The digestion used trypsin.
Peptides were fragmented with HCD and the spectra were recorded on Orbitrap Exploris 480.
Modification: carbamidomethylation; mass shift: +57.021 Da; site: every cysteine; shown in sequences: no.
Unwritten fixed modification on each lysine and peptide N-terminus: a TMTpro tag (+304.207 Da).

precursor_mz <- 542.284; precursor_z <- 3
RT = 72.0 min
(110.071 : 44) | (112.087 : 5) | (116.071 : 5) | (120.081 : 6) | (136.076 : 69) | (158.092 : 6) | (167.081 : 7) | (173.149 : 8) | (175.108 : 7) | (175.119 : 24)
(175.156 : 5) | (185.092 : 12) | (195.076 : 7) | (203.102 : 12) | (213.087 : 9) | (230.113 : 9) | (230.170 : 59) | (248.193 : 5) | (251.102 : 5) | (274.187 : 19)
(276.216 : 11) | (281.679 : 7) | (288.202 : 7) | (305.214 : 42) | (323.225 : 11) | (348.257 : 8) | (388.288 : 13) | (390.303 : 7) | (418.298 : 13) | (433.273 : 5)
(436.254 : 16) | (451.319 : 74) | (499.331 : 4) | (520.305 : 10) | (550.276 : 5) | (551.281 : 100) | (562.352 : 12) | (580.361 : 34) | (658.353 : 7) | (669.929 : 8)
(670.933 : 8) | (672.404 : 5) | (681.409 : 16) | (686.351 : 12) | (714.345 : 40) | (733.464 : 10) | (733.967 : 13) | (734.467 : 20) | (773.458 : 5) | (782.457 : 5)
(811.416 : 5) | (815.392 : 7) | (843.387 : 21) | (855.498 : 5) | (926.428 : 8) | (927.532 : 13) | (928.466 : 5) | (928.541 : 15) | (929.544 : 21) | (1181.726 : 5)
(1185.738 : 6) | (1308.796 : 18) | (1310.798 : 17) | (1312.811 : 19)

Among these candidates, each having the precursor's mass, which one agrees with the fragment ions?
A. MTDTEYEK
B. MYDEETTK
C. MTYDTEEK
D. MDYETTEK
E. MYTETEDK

Which one? D, MDYETTEK. Ion matches (b and y): 3 for A, 5 for B, 4 for C, 8 for D and 2 for E.

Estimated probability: 99%
Peak assignments: 451.319: y1+ +K | 580.361: y2+ +E | 681.409: y3+ +T | 782.457: y4+ +T | 436.254: b1+ +M | 551.281: b2+ +D | 714.345: b3+ +Y | 843.387: b4+ +E | 562.352: y2-H2O+ | 281.679: y2-H2O++ | 926.428: b5-H2O+ | 686.351: a3+ | 815.392: a4+ | 175.108: int. TT-CO | 185.092: int. TT-H2O | 203.102: int. TT | 136.076: immonium Y | 305.214: intact tag